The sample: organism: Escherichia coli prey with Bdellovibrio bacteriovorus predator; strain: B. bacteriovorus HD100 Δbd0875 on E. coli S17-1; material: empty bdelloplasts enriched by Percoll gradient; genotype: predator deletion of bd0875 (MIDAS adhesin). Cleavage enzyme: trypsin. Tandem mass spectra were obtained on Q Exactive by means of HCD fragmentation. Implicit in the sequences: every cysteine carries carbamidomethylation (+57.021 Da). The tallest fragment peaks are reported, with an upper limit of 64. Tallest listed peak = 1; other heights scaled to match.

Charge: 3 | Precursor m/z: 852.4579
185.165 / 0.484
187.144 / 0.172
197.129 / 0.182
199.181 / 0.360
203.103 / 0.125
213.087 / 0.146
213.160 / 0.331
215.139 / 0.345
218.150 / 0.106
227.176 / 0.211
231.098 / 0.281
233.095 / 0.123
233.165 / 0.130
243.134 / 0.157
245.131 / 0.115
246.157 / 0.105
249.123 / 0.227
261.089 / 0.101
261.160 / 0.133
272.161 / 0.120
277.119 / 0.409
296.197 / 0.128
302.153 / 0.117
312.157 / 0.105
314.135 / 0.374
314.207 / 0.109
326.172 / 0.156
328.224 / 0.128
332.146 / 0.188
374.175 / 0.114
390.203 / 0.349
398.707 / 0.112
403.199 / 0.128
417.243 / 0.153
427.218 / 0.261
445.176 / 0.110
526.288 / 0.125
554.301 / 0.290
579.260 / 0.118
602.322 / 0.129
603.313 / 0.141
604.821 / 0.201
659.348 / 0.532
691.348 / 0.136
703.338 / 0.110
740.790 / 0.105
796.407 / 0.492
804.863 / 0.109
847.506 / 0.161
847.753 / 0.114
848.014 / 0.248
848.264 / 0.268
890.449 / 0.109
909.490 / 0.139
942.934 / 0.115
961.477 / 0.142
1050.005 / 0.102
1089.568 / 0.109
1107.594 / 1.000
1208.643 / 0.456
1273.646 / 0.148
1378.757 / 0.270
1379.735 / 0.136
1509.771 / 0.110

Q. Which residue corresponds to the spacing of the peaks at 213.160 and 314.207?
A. The step is 101.047; threonine (T) has residue mass 101.048 and matches it.

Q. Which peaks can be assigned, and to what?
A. {"218.150": "y2 +AK", "417.243": "y4 +AQ", "602.322": "y6 +GQ", "659.348": "y7 +G", "796.407": "y8 +H", "398.707": "y8^2+", "909.490": "y9 +L", "1107.594": "y11 +PT", "554.301": "y11^2+", "1208.643": "y12 +T", "604.821": "y12^2+", "1378.757": "y14 +GI", "1509.771": "y15 +M", "213.160": "b2 +VL", "314.207": "b3 +T", "1089.568": "y11-18", "296.197": "b3-18", "526.288": "b5-18", "185.165": "a2", "187.144": "internal LT-28", "197.129": "internal LT-18", "203.103": "internal TE-28", "213.087": "internal TE-18", "215.139": "internal LT", "231.098": "internal TE", "233.165": "internal IF-28", "243.134": "internal EL", "245.131": "internal LM", "249.123": "internal FE-28", "261.160": "internal IF", "272.161": "internal GIT", "277.119": "internal FE", "302.153": "internal LMG", "314.135": "internal TET-18", "332.146": "internal TET", "374.175": "internal ELM", "390.203": "internal IFE", "403.199": "internal MGIT"}

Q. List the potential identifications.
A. VLTETIFELMGITPTLHGGQAQAK
Confidence: almost certain, 99%

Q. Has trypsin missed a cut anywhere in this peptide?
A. No missed cleavages.

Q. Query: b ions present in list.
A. b2 and b3.

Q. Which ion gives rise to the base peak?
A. The peak at m/z 1107.594 is the ion y11, which here means the last 11 residues (PTLHGGQAQAK), charge 1+.

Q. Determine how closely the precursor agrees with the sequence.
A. m/z (calc) = 852.4561; error = +2.1 ppm.